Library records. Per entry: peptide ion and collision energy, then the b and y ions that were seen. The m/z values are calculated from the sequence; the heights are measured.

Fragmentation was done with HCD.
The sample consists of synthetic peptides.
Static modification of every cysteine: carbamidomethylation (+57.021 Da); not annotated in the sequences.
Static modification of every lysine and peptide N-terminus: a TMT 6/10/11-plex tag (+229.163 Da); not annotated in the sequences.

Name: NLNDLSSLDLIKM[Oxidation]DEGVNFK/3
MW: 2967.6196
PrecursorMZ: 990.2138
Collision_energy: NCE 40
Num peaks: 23
344.213 59 b_1
376.276 41 y_1
457.297 21 b_2
523.344 23 y_2
571.340 19 b_3
637.387 30 y_3
686.367 100 b_4
736.456 5 y_4
793.477 19 y_5
799.451 22 b_5
884.508 4 y_11(2+)
886.483 18 b_6
893.030 8 b_12(2+)
922.520 25 y_6
966.547 2 b_13(2+)
973.515 14 b_7
1037.547 13 y_7
1085.595 4 y_15(2+)
1086.599 8 b_8
1166.627 2 b_17(2+)
1201.626 51 b_9
1314.710 15 b_10
1427.794 8 b_11

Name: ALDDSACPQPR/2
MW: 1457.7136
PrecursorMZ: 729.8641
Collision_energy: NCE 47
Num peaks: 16
175.119 39 y_1
272.172 58 y_2
301.207 88 b_1
414.291 28 b_2
497.283 45 y_4
529.318 51 b_3
644.345 100 b_4
657.314 10 y_5
728.351 6 y_6
731.377 67 b_5
802.414 41 b_6
815.383 65 y_7
930.410 23 y_8
962.445 10 b_7
1045.437 4 y_9
1158.521 3 y_10

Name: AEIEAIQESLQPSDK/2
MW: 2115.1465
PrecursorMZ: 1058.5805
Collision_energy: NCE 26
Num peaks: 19
376.276 56 y_1
491.303 4 y_2
543.334 13 b_3
578.335 2 y_3
672.377 17 b_4
675.387 100 y_4
743.414 19 b_5
803.446 17 y_5
856.498 27 b_6
916.530 8 y_6
984.556 13 b_7
1003.562 18 y_7
1113.599 13 b_8
1132.605 8 y_8
1200.631 7 b_9
1260.663 9 y_9
1313.715 5 b_10
1373.747 3 y_10
1441.774 15 b_11

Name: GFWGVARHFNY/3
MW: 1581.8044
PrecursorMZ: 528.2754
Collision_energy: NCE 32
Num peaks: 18
182.081 16 y_1
287.192 5 b_1
296.124 10 y_2
434.260 27 b_2
453.733 3 y_7(2+)
502.287 53 b_7(2+)
570.817 100 b_8(2+)
620.339 11 b_3
644.351 42 b_9(2+)
677.361 73 b_4
701.372 49 b_10(2+)
736.353 7 y_5
776.429 13 b_5
807.390 33 y_6
847.466 4 b_6
906.458 7 y_7
963.480 13 y_8
1003.568 5 b_7

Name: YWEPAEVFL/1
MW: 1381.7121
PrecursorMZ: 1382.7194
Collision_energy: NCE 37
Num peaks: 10
279.170 4 y_2
393.234 100 b_1
578.318 3 y_5
579.313 48 b_2
675.371 1 y_6
708.355 61 b_3
805.408 12 b_4
876.445 11 b_5
1005.488 19 b_6
1104.556 3 b_7

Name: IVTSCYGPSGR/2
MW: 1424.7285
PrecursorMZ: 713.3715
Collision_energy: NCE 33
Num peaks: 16
175.119 19 y_1
343.254 72 b_1
416.225 8 y_4
442.323 39 b_2
473.247 12 y_5
543.370 16 b_3
630.402 10 b_4
636.310 8 y_6
790.433 26 b_5
796.341 10 y_7
883.373 22 y_8
953.496 24 b_6
984.420 54 y_9
1010.518 39 b_7
1083.489 100 y_10
1194.603 8 b_9

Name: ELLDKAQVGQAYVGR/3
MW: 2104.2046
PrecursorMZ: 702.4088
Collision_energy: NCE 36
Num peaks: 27
175.119 27 y_1
232.140 11 y_2
359.213 34 b_1
472.297 20 b_2
494.272 7 y_4
529.337 19 b_5(2+)
564.855 19 b_6(2+)
565.309 5 y_5
585.381 11 b_3
628.884 47 b_7(2+)
678.419 19 b_8(2+)
693.368 4 y_6
700.408 45 b_4
703.409 100 y_11(2+)
706.929 12 b_9(2+)
750.389 27 y_7
760.923 8 y_12(2+)
770.959 24 b_10(2+)
806.477 30 b_11(2+)
817.465 10 y_13(2+)
849.458 14 y_8
874.007 20 y_14(2+)
888.009 12 b_12(2+)
937.543 3 b_13(2+)
966.054 12 b_14(2+)
977.516 10 y_9
1048.553 10 y_10

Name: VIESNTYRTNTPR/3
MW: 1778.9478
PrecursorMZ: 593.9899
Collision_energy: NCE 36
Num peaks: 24
175.119 43 y_1
272.172 27 y_2
329.239 37 b_1
372.709 3 y_6(2+)
373.219 9 y_3
442.323 31 b_2
454.241 9 y_7(2+)
487.262 19 y_4
504.765 4 y_8(2+)
561.786 9 y_9(2+)
571.365 55 b_3
588.310 100 y_5
596.830 15 b_8(2+)
605.302 58 y_10(2+)
647.354 4 b_9(2+)
658.397 27 b_4
669.823 12 y_11(2+)
704.375 37 b_10(2+)
726.365 49 y_12(2+)
754.899 39 b_11(2+)
772.440 37 b_5
803.425 30 b_12(2+)
873.488 22 b_6
1036.551 4 b_7

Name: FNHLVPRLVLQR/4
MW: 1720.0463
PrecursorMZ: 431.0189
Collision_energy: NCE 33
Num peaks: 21
175.119 13 y_1
303.178 3 y_2
314.674 36 b_3(2+)
365.220 2 b_7(3+)
371.216 10 b_4(2+)
377.239 12 b_1
392.761 2 y_6(2+)
410.931 14 y_10(3+)
416.262 10 y_3
420.750 4 b_5(2+)
435.938 2 b_9(3+)
441.288 74 y_7(2+)
490.822 100 y_8(2+)
491.282 35 b_2
515.330 4 y_4
516.319 2 b_11(3+)
547.364 79 y_9(2+)
615.893 3 y_10(2+)
628.340 16 b_3
653.403 2 b_9(2+)
840.493 1 b_5

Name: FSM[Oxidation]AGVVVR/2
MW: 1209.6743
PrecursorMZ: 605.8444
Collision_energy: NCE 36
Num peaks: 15
175.119 100 y_1
274.187 8 y_2
373.256 5 y_3
377.239 33 b_1
464.271 19 b_2
472.324 3 y_4
529.346 15 y_5
600.383 36 y_6
611.306 8 b_3
682.343 4 b_4
739.365 23 b_5
834.450 6 y_8
838.433 24 b_6
937.501 11 b_7
1036.570 3 b_8

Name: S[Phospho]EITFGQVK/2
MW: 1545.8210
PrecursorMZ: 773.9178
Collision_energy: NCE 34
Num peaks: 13
376.276 100 y_1
397.169 31 b_1
475.344 20 y_2
526.211 5 b_2
603.403 8 y_3
639.295 13 b_3
660.424 37 y_4
807.493 24 y_5
908.540 27 y_6
944.433 3 b_6
1021.624 10 y_7
1150.667 17 y_8
1171.560 3 b_8

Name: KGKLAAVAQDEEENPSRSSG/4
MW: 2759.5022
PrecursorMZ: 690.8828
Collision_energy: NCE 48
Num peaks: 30
163.071 6 y_2
250.103 4 y_3
294.218 4 b_1(2+)
295.648 7 y_6(2+)
334.574 13 b_3(3+)
372.269 36 b_4(3+)
395.948 80 b_5(3+)
406.204 11 y_4
419.627 80 b_6(3+)
452.650 30 b_7(3+)
476.329 15 b_8(3+)
493.237 31 y_5
501.357 27 b_3(2+)
519.015 7 b_9(3+)
557.357 20 b_10(3+)
557.899 36 b_4(2+)
587.428 22 b_1
590.289 100 y_6
593.418 85 b_5(2+)
628.937 92 b_6(2+)
644.450 6 b_2
678.471 41 b_7(2+)
704.332 36 y_7
713.989 12 b_8(2+)
833.375 21 y_8
835.532 12 b_10(2+)
962.417 11 y_9
1001.707 6 b_3
1091.460 8 y_10
1206.487 3 y_11

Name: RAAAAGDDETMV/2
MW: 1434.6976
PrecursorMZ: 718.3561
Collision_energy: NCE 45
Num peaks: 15
118.086 2 y_1
249.127 8 y_2
364.224 5 b_6(2+)
386.271 8 b_1
421.738 44 b_7(2+)
457.308 3 b_2
479.251 100 b_8(2+)
528.346 2 b_3
543.773 16 b_9(2+)
599.383 5 b_4
670.420 4 b_5
727.441 4 b_6
842.468 18 b_7
957.495 42 b_8
1086.538 5 b_9